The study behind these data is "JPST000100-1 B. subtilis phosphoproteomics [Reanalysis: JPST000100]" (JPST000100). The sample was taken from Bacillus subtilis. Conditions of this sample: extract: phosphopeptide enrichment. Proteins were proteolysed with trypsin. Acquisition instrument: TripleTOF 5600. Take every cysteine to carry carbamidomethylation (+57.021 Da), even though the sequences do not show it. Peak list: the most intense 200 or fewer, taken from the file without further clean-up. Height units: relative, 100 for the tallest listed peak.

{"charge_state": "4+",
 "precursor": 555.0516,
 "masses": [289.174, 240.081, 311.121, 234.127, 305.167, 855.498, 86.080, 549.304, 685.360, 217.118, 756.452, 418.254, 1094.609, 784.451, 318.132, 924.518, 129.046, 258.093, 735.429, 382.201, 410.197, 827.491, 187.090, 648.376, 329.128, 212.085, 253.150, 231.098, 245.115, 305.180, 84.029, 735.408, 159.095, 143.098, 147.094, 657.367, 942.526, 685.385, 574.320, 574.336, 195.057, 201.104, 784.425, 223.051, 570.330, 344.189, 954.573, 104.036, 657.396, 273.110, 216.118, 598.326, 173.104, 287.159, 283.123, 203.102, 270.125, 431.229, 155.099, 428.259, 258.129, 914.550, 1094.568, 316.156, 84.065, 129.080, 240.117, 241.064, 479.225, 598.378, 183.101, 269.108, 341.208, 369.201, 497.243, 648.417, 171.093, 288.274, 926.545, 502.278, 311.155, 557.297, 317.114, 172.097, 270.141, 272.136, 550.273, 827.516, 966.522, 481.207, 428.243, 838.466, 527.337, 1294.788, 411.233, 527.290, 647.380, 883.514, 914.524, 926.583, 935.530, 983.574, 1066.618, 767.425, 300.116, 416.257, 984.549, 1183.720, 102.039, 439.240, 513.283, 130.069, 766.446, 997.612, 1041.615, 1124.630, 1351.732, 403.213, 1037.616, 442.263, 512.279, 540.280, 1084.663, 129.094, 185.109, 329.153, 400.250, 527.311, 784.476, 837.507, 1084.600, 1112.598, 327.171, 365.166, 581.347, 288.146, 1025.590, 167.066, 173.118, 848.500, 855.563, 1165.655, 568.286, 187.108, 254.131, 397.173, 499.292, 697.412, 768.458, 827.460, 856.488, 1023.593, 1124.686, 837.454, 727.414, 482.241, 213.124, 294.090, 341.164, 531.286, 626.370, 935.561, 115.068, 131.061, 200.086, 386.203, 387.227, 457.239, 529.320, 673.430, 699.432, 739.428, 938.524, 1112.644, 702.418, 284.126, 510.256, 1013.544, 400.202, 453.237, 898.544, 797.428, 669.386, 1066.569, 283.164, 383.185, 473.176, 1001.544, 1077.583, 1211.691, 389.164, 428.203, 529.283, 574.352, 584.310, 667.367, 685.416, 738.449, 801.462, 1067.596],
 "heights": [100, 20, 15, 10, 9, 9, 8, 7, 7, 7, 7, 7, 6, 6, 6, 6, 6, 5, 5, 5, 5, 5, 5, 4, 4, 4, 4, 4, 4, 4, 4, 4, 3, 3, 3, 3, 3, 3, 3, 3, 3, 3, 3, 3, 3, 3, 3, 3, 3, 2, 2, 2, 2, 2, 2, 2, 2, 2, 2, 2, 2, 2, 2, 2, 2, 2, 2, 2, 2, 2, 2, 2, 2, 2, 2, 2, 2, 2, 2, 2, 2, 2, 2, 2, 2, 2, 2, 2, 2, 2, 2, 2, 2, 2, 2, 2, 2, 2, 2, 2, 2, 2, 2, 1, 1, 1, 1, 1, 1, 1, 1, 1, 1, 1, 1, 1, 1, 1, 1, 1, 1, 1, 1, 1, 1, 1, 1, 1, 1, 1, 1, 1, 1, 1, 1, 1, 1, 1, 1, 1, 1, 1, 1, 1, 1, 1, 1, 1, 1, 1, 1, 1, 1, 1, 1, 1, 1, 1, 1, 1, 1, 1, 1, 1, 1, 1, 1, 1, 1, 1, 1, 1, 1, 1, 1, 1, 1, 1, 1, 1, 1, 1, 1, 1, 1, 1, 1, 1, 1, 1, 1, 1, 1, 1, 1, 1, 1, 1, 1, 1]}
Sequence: EQAVSALREQVASLSVMIASK
Confidence in the match: highly likely
Calculated monoisotopic mass: 2216.1835 Da; Share of listed intensity explained: 9%; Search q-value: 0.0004; From protein: ATP synthase subunit b (atpF, P37814); Organism: Bacillus subtilis; Neutral mass: 2216.177 Da; Stretches of unproven order: E1-R8, E9-A12, M17-I18, A19-K21
Explained peaks:
y3 +ASK	305.180
y5 +MI	549.304
y6 +V	648.376
y7 +S	735.408
y8 +L	848.500
y9 +S	935.530
b8++	428.243
b13++	685.360
y2-NH3	217.118
y4-H2O	400.250
y5-H2O	531.286
b4-H2O	410.197
b5-H2O	497.243
b8-H2O	837.454
b10-H2O	1094.568